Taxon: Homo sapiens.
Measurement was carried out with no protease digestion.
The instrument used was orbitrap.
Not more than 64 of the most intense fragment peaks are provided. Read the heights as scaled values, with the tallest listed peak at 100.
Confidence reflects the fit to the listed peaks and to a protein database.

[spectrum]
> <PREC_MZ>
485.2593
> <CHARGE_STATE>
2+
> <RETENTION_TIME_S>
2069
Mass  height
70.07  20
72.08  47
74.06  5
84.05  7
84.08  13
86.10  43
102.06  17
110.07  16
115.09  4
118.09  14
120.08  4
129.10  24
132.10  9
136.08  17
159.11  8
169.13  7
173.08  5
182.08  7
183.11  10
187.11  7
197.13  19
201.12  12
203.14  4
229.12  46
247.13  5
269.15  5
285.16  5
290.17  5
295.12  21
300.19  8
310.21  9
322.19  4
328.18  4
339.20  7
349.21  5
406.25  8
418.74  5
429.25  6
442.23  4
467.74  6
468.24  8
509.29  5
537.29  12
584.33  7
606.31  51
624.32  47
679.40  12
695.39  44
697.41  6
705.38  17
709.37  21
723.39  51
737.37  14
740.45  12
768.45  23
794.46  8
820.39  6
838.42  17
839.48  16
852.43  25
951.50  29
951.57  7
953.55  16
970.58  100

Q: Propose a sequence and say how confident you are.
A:
  GRHSVSVEV - 0.95

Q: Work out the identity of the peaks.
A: 72.08 (immonium V) | 84.05 (immonium E-H2O) | 102.06 (immonium E) | 110.07 (immonium H) | 118.09 (y1) | 229.12 (y2-H2O) | 247.13 (y2) | 269.15 (b5++) | 328.18 (y3-H2O) | 509.29 (a5) | 537.29 (b5) | 606.31 (b6-H2O) | 624.32 (b6) | 695.39 (a7) | 705.38 (b7-H2O) | 723.39 (b7) | 852.43 (b8)

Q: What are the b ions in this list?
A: b5, b6, b7 and b8.

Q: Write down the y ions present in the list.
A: y1 and y2.

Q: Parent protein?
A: Partitioning defective 3 homolog (PARD3, Q8TEW0), residues 1193 to 1201.

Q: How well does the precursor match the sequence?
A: Referenced to the computed m/z of 485.2592, the error is +0.1 ppm.